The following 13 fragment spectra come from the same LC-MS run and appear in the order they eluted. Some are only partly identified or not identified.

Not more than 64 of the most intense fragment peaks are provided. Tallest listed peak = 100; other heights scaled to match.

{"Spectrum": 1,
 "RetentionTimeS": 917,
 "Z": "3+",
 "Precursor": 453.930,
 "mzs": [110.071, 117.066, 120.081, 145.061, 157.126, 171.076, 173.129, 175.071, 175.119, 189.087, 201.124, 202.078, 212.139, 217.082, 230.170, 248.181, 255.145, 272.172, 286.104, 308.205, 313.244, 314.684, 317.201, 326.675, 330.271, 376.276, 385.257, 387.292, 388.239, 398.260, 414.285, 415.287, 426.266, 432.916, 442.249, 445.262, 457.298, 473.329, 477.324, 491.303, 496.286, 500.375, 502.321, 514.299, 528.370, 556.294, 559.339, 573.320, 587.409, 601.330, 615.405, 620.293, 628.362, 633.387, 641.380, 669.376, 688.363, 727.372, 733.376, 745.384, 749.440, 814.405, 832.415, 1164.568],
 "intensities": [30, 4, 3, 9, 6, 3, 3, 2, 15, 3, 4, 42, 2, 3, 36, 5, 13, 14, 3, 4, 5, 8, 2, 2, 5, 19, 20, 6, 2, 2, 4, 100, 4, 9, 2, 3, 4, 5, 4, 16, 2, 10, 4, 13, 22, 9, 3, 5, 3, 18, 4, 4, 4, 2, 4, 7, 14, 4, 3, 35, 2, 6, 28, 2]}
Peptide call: GK[TMT6plex]ISGSSELPR - 99%
PTMs: a TMT 6/10/11-plex tag on K2
Elemental formula: C55[13C]4H103N16[15N]O19
Bonds covered: 9 of 10
Peak labels: 175.119 = y1; 272.172 = y2; 385.257 = y3; 514.299 = y4; 601.330 = y5; 688.363 = y6; 745.384 = y7; 832.415 = y8; 415.287 = b2; 528.370 = b3; 615.405 = b4; 308.205 = b4²⁺; 255.145 = y2-NH3; 496.286 = y4-H2O; 727.372 = y7-H2O; 814.405 = y8-H2O; 398.260 = b2-NH3; 387.292 = a2; 500.375 = a3; 587.409 = a4; 117.066 = internal-SG-CO; 145.061 = internal-SG; 173.129 = internal-IS-CO; 175.071 = internal-SS; 189.087 = internal-SE-CO; 201.124 = internal-IS; 217.082 = internal-SE; 230.170 = cleaved tag

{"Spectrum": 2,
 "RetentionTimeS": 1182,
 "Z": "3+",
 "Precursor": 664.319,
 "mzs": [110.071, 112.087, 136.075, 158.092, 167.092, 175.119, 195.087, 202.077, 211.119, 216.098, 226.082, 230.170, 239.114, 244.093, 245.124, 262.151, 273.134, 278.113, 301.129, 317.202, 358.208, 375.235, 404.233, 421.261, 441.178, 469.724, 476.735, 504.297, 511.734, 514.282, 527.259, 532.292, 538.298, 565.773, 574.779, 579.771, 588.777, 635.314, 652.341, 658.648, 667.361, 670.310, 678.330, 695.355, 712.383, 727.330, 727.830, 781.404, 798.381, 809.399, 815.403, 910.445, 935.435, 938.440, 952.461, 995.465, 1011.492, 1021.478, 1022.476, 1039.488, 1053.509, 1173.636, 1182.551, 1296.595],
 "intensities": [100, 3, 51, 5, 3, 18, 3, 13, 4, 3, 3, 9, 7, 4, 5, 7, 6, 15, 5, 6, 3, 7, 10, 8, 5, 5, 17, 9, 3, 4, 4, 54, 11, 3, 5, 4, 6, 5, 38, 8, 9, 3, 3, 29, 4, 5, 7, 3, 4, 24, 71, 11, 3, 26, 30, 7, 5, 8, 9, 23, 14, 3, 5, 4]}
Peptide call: [TMT6plex]-SSQYNETHYNYLSR - 99%
PTMs: a TMT 6/10/11-plex tag on the N-terminus
Elemental formula: C84[13C]4H128N23[15N]O29
Bonds covered: 13 of 13
Peak labels: 175.119 = y1; 262.151 = y2; 375.235 = y3; 538.298 = y4; 652.341 = y5; 815.403 = y6; 952.461 = y7; 476.735 = y7²⁺; 1053.509 = y8; 527.259 = y8²⁺; 1182.551 = y9; 1296.595 = y10; 317.202 = b1; 404.233 = b2; 532.292 = b3; 695.355 = b4; 809.399 = b5; 938.440 = b6; 1039.488 = b7; 588.777 = b8²⁺; 670.310 = b9²⁺; 727.330 = b10²⁺; 158.092 = y1-NH3; 245.124 = y2-NH3; 358.208 = y3-NH3; 635.314 = y5-NH3; 798.381 = y6-NH3; 935.435 = y7-NH3; 514.282 = b3-H2O; 678.330 = b4-NH3; 1021.478 = b7-H2O; 579.771 = b8-H2O²⁺; 504.297 = a3; 667.361 = a4; 781.404 = a5; 910.445 = a6; 1011.492 = a7; 658.648 = parent-NH3³⁺; 211.119 = internal-TH-CO; 216.098 = internal-SQ; 226.082 = internal-NE-H2O; 239.114 = internal-TH; 244.093 = internal-NE; 273.134 = internal-HY-CO; 278.113 = internal-YN; 301.129 = internal-HY; 441.178 = internal-YNY; 110.071 = immonium H; 112.087 = immonium R-NH3; 136.075 = immonium Y; 230.170 = cleaved tag; 727.830 = b10²⁺ 13C; 1022.476 = b7-H2O 13C

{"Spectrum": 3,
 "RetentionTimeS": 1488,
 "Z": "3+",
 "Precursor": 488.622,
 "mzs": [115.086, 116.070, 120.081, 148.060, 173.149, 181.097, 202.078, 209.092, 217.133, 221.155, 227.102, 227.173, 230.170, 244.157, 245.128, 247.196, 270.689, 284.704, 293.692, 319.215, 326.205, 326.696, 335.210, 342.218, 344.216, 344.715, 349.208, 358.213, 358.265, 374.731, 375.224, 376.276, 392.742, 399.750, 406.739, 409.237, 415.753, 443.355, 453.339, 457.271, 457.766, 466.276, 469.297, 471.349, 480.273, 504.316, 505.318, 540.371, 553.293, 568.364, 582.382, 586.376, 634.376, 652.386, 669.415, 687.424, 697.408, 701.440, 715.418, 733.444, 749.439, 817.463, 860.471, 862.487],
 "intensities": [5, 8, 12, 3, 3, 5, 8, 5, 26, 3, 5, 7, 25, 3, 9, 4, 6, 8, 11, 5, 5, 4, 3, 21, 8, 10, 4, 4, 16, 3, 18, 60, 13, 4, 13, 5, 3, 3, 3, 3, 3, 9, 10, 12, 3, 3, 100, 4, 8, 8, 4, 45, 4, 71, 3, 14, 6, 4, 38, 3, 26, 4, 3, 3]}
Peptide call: [TMT6plex]-KIDEPFEK[TMT6plex] - 70%; or K[TMT6plex]IDEPFEK[TMT6plex] - 20%
The doubt is over which residue is modified.
Peak labels, assuming the first: 376.276 = y1; 505.318 = y2; 652.386 = y3; 326.696 = y3²⁺; 749.439 = y4; 375.224 = y4²⁺; 358.265 = b1; 471.349 = b2; 586.376 = b3; 293.692 = b3²⁺; 715.418 = b4; 358.213 = b4²⁺; 406.739 = b5²⁺; 480.273 = b6²⁺; 244.157 = y2-H2O²⁺; 634.376 = y3-H2O; 860.471 = y5-H2O; 453.339 = b2-H2O; 227.173 = b2-H2O²⁺; 568.364 = b3-H2O; 697.408 = b4-H2O; 349.208 = b4-H2O²⁺; 443.355 = a2; 687.424 = a4; 209.092 = internal-EP-H2O; 217.133 = internal-PF-CO; 227.102 = internal-EP; 245.128 = internal-PF; 120.081 = immonium F; 230.170 = cleaved tag

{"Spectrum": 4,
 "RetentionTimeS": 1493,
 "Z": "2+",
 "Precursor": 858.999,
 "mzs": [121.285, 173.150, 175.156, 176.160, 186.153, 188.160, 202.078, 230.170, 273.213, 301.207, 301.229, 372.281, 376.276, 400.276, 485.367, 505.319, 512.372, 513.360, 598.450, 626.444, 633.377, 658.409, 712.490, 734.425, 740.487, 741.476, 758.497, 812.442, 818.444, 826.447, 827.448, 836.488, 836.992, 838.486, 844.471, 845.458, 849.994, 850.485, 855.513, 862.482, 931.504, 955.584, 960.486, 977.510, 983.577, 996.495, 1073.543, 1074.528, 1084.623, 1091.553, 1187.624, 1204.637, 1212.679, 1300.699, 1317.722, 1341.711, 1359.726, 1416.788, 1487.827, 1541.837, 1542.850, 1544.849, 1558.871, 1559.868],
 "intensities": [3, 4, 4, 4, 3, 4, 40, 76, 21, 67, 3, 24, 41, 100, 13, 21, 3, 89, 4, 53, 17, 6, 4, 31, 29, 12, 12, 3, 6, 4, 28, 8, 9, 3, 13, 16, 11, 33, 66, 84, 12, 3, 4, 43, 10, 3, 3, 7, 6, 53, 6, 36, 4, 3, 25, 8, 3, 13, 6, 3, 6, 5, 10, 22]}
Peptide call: [TMT6plex]-AVIINN[Deamidated]QTQEK[TMT6plex] - 99%
PTMs: a TMT 6/10/11-plex tag on the N-terminus, deamidation on N6 and a TMT 6/10/11-plex tag on K11
Elemental formula: C69[13C]8H131N17[15N]2O24
Bonds covered: 10 of 10
Peak labels: 376.276 = y1; 505.319 = y2; 633.377 = y3; 734.425 = y4; 862.482 = y5; 977.510 = y6; 1091.553 = y7; 1204.637 = y8; 1317.722 = y9; 1416.788 = y10; 301.207 = b1; 400.276 = b2; 513.360 = b3; 626.444 = b4; 740.487 = b5; 855.513 = b6; 983.577 = b7; 1084.623 = b8; 1212.679 = b9; 1341.711 = b10; 844.471 = y5-H2O; 845.458 = y5-NH3; 960.486 = y6-NH3; 1073.543 = y7-H2O; 1074.528 = y7-NH3; 1300.699 = y9-NH3; 838.486 = b6-NH3; 273.213 = a1; 372.281 = a2; 485.367 = a3; 598.450 = a4; 712.490 = a5; 955.584 = a7; 849.994 = parent-H2O²⁺; 850.485 = parent-NH3²⁺; 230.170 = cleaved tag

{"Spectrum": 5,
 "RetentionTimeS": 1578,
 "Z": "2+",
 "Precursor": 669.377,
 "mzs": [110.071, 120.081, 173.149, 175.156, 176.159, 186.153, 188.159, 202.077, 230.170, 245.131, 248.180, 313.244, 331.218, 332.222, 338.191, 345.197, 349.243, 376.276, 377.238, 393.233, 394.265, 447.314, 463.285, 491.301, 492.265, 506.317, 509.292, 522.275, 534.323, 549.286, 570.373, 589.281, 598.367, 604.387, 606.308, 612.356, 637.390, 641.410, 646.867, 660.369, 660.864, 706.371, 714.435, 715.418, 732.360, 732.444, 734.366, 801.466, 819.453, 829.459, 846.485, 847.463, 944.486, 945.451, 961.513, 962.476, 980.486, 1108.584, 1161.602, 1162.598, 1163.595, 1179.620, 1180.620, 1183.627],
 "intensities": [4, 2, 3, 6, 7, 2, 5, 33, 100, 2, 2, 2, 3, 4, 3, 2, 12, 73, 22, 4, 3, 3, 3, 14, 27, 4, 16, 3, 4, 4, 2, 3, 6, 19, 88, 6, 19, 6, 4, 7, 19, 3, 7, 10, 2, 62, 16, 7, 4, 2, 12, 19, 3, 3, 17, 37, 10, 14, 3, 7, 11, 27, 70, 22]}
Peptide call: [TMT6plex]-FN[Deamidated]NQLDK[TMT6plex] - 98%
PTMs: a TMT 6/10/11-plex tag on the N-terminus, deamidation on N2 and a TMT 6/10/11-plex tag on K7
Elemental formula: C54[13C]8H98N12[15N]2O18
Bonds covered: 6 of 6
Peak labels: 376.276 = y1; 491.301 = y2; 604.387 = y3; 732.444 = y4; 846.485 = y5; 961.513 = y6; 377.238 = b1; 492.265 = b2; 606.308 = b3; 734.366 = b4; 962.476 = b6; 714.435 = y4-H2O; 715.418 = y4-NH3; 829.459 = y5-NH3; 589.281 = b3-NH3; 945.451 = b6-NH3; 349.243 = a1; 706.371 = a4; 660.369 = parent-H2O²⁺; 660.864 = parent-NH3²⁺; 120.081 = immonium F; 230.170 = cleaved tag

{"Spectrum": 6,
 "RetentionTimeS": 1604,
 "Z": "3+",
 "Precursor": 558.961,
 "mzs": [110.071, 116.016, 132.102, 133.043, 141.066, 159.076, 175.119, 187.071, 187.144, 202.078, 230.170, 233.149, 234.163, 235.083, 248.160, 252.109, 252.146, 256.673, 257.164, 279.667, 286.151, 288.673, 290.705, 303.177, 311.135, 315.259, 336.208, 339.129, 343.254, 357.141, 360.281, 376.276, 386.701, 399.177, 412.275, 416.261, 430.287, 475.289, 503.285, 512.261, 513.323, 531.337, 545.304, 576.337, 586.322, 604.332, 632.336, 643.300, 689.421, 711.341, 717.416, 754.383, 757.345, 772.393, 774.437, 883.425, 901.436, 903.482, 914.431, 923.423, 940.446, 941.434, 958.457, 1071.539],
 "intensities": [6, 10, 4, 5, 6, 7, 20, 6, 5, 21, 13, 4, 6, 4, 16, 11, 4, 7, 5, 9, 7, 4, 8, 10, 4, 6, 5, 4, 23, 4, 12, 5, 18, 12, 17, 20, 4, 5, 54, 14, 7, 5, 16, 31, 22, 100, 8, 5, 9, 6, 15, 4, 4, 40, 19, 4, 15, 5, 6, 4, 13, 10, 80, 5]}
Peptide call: [TMT6plex]-LC[Carbamidomethyl]TIGEGT[Dehydrated]SEIQR - 85%; or none of these - 15%
PTMs: a TMT 6/10/11-plex tag on the N-terminus, carbamidomethylation on C2 and dehydration on T8
Elemental formula: C67[13C]4H120N19[15N]O24S
Bonds covered: 11 of 12
Peak labels: 175.119 = y1; 303.177 = y2; 416.261 = y3; 545.304 = y4; 632.336 = y5; 772.393 = y7; 386.701 = y7²⁺; 901.436 = y8; 958.457 = y9; 1071.539 = y10; 343.254 = b1; 503.285 = b2; 604.332 = b3; 717.416 = b4; 774.437 = b5; 903.482 = b6; 286.151 = y2-NH3; 754.383 = y7-H2O; 883.425 = y8-H2O; 940.446 = y9-H2O; 941.434 = y9-NH3; 586.322 = b3-H2O; 315.259 = a1; 475.289 = a2; 576.337 = a3; 689.421 = a4; 141.066 = internal-GT[Dehydrated]; 159.076 = internal-GE-CO; 187.071 = internal-GE; 357.141 = internal-EGT[Dehydrated]S; 133.043 = immonium C(cam); 230.170 = cleaved tag

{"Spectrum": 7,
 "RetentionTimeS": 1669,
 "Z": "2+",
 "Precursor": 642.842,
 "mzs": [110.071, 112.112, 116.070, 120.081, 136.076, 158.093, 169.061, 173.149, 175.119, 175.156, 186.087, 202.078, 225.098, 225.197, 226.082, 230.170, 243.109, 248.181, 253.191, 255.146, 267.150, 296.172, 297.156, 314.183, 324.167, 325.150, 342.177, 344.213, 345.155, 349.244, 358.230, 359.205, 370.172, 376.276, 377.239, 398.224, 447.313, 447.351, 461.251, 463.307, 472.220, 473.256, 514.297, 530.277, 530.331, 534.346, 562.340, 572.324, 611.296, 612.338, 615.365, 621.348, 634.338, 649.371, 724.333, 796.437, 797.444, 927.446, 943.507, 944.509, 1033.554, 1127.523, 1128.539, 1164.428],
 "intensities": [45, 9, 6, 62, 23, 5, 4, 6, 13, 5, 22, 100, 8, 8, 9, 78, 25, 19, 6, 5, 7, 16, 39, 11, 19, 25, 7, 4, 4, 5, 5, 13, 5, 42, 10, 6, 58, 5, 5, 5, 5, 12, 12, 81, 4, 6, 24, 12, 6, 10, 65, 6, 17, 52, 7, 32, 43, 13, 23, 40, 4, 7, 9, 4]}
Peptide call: QGGVFFSDAK[TMT6plex] - 99%
PTMs: a TMT 6/10/11-plex tag on K10
Elemental formula: C56[13C]4H90N13[15N]O17
Bonds covered: 8 of 9
Peak labels: 376.276 = y1; 447.313 = y2; 562.340 = y3; 649.371 = y4; 796.437 = y5; 943.507 = y6; 186.087 = b2; 243.109 = b3; 342.177 = b4; 169.061 = b2-NH3; 225.098 = b3-H2O; 226.082 = b3-NH3; 324.167 = b4-H2O; 325.150 = b4-NH3; 472.220 = b5-NH3; 158.093 = a2; 314.183 = a4; 120.081 = immonium F; 230.170 = cleaved tag

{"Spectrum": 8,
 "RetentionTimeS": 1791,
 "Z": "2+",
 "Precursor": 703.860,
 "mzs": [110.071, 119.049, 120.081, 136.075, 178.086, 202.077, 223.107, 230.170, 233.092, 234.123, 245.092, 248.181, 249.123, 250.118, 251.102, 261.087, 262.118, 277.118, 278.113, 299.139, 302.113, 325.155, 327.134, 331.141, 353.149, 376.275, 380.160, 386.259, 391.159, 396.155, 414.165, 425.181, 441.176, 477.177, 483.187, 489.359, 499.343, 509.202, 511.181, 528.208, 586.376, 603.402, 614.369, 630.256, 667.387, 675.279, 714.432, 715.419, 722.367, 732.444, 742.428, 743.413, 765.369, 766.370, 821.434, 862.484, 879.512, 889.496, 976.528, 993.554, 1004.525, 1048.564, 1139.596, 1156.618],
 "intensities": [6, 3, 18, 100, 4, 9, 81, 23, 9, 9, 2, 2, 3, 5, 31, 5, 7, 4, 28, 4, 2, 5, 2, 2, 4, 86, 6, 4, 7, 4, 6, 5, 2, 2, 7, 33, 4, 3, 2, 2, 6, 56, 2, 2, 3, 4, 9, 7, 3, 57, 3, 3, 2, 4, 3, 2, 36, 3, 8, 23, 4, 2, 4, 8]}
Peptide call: SYYNFENIK[TMT6plex] - 99%
PTMs: a TMT 6/10/11-plex tag on K9
Elemental formula: C63[13C]4H96N13[15N]O19
Bonds covered: 7 of 8
Peak labels: 376.275 = y1; 489.359 = y2; 603.402 = y3; 732.444 = y4; 879.512 = y5; 993.554 = y6; 1156.618 = y7; 251.102 = b2; 414.165 = b3; 528.208 = b4; 675.279 = b5; 586.376 = y3-NH3; 714.432 = y4-H2O; 715.419 = y4-NH3; 862.484 = y5-NH3; 976.528 = y6-NH3; 1139.596 = y7-NH3; 233.092 = b2-H2O; 396.155 = b3-H2O; 511.181 = b4-NH3; 223.107 = a2; 234.123 = internal-NF-CO; 249.123 = internal-FE-CO; 250.118 = internal-YN-CO; 262.118 = internal-NF; 277.118 = internal-FE; 278.113 = internal-YN; 299.139 = internal-YY-CO; 327.134 = internal-YY; 391.159 = internal-NFE; 425.181 = internal-YNF; 441.176 = internal-YYN; 120.081 = immonium F; 136.075 = immonium Y; 230.170 = cleaved tag

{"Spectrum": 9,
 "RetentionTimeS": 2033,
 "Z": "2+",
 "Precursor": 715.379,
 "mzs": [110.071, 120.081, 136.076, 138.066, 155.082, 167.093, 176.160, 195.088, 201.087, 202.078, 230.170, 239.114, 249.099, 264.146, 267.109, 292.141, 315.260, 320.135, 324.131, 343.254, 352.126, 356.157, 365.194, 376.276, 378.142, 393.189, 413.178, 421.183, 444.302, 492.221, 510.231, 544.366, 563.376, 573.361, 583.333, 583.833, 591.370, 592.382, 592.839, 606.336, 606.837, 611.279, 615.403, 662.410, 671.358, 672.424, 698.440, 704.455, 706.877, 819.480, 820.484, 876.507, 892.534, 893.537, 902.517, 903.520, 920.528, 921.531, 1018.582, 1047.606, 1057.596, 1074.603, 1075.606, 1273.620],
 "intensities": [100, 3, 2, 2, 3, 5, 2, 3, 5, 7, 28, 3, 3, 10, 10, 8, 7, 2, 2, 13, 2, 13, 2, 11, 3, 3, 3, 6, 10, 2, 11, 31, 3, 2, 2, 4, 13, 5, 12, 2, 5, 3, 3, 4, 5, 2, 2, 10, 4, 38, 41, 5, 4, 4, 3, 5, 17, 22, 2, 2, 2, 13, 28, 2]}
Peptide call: [TMT6plex]-ITFLDTPGHEA - 99%
PTMs: a TMT 6/10/11-plex tag on the N-terminus
Elemental formula: C62[13C]4H101N14[15N]O20
Bonds covered: 9 of 10
Peak labels: 356.157 = y3; 413.178 = y4; 510.231 = y5; 611.279 = y6; 343.254 = b1; 444.302 = b2; 591.370 = b3; 704.455 = b4; 819.480 = b5; 920.528 = b6; 1074.603 = b8; 606.336 = b9²⁺; 201.087 = y2-H2O; 492.221 = y5-H2O; 573.361 = b3-H2O; 902.517 = b6-H2O; 315.260 = a1; 563.376 = a3; 892.534 = a6; 155.082 = internal-PG; 167.093 = internal-GH-CO; 195.088 = internal-GH; 239.114 = internal-HE-CO; 249.099 = internal-HE-H2O; 267.109 = internal-HE; 292.141 = internal-PGH; 324.131 = internal-GHE; 393.189 = internal-TPGH; 421.183 = internal-PGHE; 110.071 = immonium H; 120.081 = immonium F; 230.170 = cleaved tag; 893.537 = a6 13C

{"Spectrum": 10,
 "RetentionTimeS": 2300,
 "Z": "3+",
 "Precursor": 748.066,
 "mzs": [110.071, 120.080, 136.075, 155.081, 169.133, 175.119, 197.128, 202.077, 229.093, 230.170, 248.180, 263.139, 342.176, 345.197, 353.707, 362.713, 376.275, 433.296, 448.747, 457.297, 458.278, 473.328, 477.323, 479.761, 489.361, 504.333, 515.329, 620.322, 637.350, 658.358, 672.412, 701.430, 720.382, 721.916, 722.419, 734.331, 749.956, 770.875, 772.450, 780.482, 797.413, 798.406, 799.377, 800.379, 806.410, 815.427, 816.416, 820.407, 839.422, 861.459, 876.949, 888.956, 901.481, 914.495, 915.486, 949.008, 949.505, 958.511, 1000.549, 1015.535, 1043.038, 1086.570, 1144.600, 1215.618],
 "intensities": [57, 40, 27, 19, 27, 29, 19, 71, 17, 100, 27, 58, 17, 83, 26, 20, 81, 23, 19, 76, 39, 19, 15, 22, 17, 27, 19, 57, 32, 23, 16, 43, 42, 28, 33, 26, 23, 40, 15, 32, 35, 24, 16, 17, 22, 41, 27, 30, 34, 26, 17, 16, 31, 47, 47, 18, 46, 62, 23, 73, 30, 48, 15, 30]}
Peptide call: [TMT6plex]-NIPC[Carbamidomethyl]TVIQ[Deamidated]AGPC[Carbamidomethyl]SVLQVR - 50%; or [TMT6plex]-N[Deamidated]IPC[Carbamidomethyl]TVIQAGPC[Carbamidomethyl]SVLQVR - 45%
The doubt is over which residue is modified.
Peak labels, assuming the first: 175.119 = y1; 515.329 = y4; 701.430 = y6; 861.459 = y7; 958.511 = y8; 479.761 = y8²⁺; 1015.535 = y9; 1086.570 = y10; 1215.618 = y11; 457.297 = b2; 815.427 = b5; 914.495 = b6; 797.413 = b5-H2O; 798.406 = b5-NH3; 230.170 = cleaved tag

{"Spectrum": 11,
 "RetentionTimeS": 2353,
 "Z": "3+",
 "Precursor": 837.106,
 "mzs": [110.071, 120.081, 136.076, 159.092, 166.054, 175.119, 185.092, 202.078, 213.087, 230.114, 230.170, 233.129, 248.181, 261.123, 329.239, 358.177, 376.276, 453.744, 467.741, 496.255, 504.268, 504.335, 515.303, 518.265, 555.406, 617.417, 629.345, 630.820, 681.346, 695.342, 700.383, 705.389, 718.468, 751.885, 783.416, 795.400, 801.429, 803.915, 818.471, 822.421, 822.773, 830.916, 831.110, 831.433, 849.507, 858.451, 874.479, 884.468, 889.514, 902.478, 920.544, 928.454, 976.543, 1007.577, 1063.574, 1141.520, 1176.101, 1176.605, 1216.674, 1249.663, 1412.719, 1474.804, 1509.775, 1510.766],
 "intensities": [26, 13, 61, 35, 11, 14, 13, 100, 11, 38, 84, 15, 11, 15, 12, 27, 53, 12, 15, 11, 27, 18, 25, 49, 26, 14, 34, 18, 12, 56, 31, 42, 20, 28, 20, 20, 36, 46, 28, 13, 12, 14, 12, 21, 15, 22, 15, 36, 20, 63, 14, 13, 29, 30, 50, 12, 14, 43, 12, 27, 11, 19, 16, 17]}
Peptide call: [TMT6plex]-VADNATTPPYWSSAISTLQTR selected as M+1 - 99%
PTMs: a TMT 6/10/11-plex tag on the N-terminus
Elemental formula: C108[13C]4H175N28[15N]O36
Bonds covered: 15 of 20
Peak labels: 175.119 = y1; 705.389 = y6; 818.471 = y7; 889.514 = y8; 976.543 = y9; 1063.574 = y10; 1249.663 = y11; 1412.719 = y12; 1509.775 = y13; 803.915 = y14²⁺; 329.239 = b1; 515.303 = b3; 629.345 = b4; 700.383 = b5; 801.429 = b6; 902.478 = b7; 795.400 = y14-NH3²⁺; 783.416 = b6-H2O; 884.468 = b7-H2O; 874.479 = a7; 358.177 = internal-PPY; 136.076 = immonium Y; 159.092 = immonium W; 230.170 = cleaved tag; 1510.766 = y13 13C

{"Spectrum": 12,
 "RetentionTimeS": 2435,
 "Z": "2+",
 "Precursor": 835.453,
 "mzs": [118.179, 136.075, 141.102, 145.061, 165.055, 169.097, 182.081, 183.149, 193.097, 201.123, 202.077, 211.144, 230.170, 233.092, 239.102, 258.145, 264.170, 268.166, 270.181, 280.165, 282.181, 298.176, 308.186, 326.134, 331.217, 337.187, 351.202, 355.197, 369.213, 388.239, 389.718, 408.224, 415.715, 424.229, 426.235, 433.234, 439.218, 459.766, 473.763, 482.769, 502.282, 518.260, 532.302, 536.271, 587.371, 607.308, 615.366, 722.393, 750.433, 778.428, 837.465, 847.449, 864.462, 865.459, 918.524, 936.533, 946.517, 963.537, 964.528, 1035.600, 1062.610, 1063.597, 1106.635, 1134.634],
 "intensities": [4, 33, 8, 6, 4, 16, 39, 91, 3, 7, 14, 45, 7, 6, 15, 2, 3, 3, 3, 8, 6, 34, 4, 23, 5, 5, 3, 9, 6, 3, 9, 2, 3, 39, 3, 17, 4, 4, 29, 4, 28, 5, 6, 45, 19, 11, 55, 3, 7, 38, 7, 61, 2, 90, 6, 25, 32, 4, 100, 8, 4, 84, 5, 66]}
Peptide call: [TMT6plex]-TGNIYSVVAPISGY - 99%
PTMs: a TMT 6/10/11-plex tag on the N-terminus
Elemental formula: C74[13C]4H121N16[15N]O23
Bonds covered: 13 of 13
Peak labels: 182.081 = y1; 239.102 = y2; 326.134 = y3; 439.218 = y4; 536.271 = y5; 607.308 = y6; 331.217 = b1; 388.239 = b2; 502.282 = b3; 615.366 = b4; 778.428 = b5; 865.459 = b6; 964.528 = b7; 1063.597 = b8; 1134.634 = b9; 518.260 = y5-H2O; 847.449 = b6-H2O; 946.517 = b7-H2O; 587.371 = a4; 750.433 = a5; 837.465 = a6; 936.533 = a7; 1035.600 = a8; 1106.635 = a9; 141.102 = internal-AP-CO; 145.061 = internal-SG; 169.097 = internal-AP; 183.149 = internal-PI-CO; 201.123 = internal-IS; 211.144 = internal-PI; 258.145 = internal-ISG; 268.166 = internal-VAP; 270.181 = internal-VVA; 280.165 = internal-PIS-H2O; 282.181 = internal-API; 298.176 = internal-PIS; 355.197 = internal-PISG; 369.213 = internal-APIS; 136.075 = immonium Y; 230.170 = cleaved tag

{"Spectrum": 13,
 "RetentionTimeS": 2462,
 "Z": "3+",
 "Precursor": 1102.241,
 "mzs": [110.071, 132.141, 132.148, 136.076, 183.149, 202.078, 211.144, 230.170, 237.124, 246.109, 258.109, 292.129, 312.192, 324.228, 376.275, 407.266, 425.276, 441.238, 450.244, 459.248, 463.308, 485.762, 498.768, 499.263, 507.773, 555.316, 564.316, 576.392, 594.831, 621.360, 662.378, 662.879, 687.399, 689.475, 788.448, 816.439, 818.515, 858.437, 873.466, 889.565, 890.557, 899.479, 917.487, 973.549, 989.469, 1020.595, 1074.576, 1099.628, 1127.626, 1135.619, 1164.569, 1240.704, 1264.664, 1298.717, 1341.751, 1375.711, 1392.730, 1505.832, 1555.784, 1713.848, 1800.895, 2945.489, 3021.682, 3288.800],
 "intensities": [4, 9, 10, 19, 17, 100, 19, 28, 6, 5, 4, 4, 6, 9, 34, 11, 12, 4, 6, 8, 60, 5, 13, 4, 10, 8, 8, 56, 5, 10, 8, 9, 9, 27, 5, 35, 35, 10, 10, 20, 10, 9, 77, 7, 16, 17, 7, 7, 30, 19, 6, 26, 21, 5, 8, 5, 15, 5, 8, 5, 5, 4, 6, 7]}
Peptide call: K[TMT6plex]NNTETPIITYSGTYQEDMAEILSK[TMT6plex] - 98%
PTMs: a TMT 6/10/11-plex tag on K1 and a TMT 6/10/11-plex tag on K25
Elemental formula: C139[13C]8H236N32[15N]2O49S
Bonds covered: 19 of 24
Peak labels: 376.275 = y1; 463.308 = y2; 576.392 = y3; 689.475 = y4; 818.515 = y5; 1020.595 = y7; 1135.619 = y8; 1264.664 = y9; 1392.730 = y10; 1555.784 = y11; 1713.848 = y13; 1800.895 = y14; 687.399 = b4; 816.439 = b5; 917.487 = b6; 459.248 = b6²⁺; 507.773 = b7²⁺; 1127.626 = b8; 564.316 = b8²⁺; 1240.704 = b9; 1341.751 = b10; 899.479 = b6-H2O; 450.244 = b6-H2O²⁺; 498.768 = b7-H2O²⁺; 499.263 = b7-NH3²⁺; 555.316 = b8-H2O²⁺; 662.378 = b10-H2O²⁺; 788.448 = a5; 1099.628 = a8; 183.149 = internal-PI-CO; 211.144 = internal-PI; 246.109 = internal-SGT; 258.109 = internal-QE; 292.129 = internal-YQ; 312.192 = internal-TPI; 324.228 = internal-PII; 425.276 = internal-TPII; 136.076 = immonium Y; 230.170 = cleaved tag; 662.879 = b10-H2O²⁺ 13C

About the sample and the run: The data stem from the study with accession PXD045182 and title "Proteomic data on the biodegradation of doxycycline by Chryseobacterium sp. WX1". Species sampled: Chryseobacterium sp. P567. The sample: strain: WX1; material: cells; time: 24 h; medium: doxycycline degradation medium. Enzyme used for proteolysis: trypsin. Instrument: Orbitrap Exploris 480; fragmentation: HCD.